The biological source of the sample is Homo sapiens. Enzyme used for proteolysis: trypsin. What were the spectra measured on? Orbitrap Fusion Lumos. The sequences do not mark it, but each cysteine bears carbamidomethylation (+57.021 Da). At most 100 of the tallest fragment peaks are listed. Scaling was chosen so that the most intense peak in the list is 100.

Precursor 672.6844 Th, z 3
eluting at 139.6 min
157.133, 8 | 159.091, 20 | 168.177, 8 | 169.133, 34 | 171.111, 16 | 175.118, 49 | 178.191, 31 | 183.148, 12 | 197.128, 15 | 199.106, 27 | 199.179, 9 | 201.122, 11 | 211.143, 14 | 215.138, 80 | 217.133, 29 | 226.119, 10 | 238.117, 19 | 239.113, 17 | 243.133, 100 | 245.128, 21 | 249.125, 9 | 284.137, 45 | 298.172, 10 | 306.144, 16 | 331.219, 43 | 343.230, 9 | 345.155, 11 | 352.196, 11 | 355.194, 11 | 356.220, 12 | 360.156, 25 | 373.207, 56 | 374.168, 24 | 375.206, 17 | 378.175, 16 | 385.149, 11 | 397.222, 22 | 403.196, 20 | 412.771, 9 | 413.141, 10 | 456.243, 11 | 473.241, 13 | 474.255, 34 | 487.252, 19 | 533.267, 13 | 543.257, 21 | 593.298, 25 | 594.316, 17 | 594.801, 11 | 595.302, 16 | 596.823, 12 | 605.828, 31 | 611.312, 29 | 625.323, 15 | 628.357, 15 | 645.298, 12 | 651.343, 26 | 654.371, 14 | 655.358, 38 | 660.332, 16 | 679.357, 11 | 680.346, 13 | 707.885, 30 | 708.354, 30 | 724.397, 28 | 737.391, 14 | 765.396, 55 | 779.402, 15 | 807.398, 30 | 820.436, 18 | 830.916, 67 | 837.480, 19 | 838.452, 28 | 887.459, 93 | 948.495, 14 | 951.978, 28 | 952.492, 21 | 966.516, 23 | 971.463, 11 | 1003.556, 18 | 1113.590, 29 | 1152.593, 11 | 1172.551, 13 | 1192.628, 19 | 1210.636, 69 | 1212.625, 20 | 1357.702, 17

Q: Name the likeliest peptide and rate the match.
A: LELMDIIAENVLSEDRR
Estimated confidence: 0.99

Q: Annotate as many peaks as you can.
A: 175.118 = y1, 331.219 = y2, 594.801 = y10(2+), 651.343 = y11(2+), 707.885 = y12(2+), 765.396 = y13(2+), 830.916 = y14(2+), 887.459 = y15(2+), 951.978 = y16(2+), 243.133 = b2, 356.220 = b3, 487.252 = b4, 645.298 = y5-NH3, 215.138 = a2, 360.156 = internal LMD, 456.243 = internal ENVL, 473.241 = internal LMDI

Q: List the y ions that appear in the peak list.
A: y1, y2, y10, y11, y12, y13, y14, y15 and y16.

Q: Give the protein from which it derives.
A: Vacuolar protein sorting-associated protein 33A (VPS33A, Q96AX1), residues 87 to 103.

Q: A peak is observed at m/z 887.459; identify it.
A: Peak at m/z 887.459, assigned y15(2+): the last 15 residues (LMDIIAENVLSEDRR), charge 2+.

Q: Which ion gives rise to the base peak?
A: The peak at m/z 243.133 belongs to b2, i.e. the first 2 residues (LE), charge 1+.